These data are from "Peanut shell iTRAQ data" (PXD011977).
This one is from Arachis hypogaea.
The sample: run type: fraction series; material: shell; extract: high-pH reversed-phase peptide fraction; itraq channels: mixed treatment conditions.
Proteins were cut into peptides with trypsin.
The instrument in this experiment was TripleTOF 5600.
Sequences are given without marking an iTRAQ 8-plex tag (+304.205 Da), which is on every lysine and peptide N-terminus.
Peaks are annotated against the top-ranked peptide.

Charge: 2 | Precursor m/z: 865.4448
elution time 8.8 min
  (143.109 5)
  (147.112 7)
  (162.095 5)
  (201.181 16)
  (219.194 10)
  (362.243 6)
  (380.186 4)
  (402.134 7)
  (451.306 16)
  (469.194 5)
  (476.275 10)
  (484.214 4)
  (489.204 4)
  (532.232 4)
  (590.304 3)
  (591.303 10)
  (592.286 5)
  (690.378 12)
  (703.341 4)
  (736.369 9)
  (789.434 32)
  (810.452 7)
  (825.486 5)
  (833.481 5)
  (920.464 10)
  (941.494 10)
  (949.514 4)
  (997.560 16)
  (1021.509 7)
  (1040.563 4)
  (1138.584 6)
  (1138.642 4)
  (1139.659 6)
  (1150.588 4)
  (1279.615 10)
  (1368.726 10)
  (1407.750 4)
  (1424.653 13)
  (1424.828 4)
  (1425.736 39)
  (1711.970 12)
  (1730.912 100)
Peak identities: [(789.434, "b_6"), (690.378, "b_5"), (476.275, "b_3"), (591.303, "b_4"), (941.494, "y_5"), (920.464, "b_7"), (1279.615, "b_10"), (1021.509, "b_8"), (810.452, "y_4"), (1150.588, "b_9"), (1040.563, "y_6")]
Ranking:
1. GGGDVVMTEEK | 99%
Mods: only the fixed ones; Precursor mass error: -24.7 ppm; Bonds covered: 8 of 10; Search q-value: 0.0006; Protein: ubiquitinyl hydrolase 1 (Ahy_A05g021852, A0A444YX62); Protein positions: 94-104; Species: Arachis hypogaea; Residues whose order the peaks leave open: G1-G3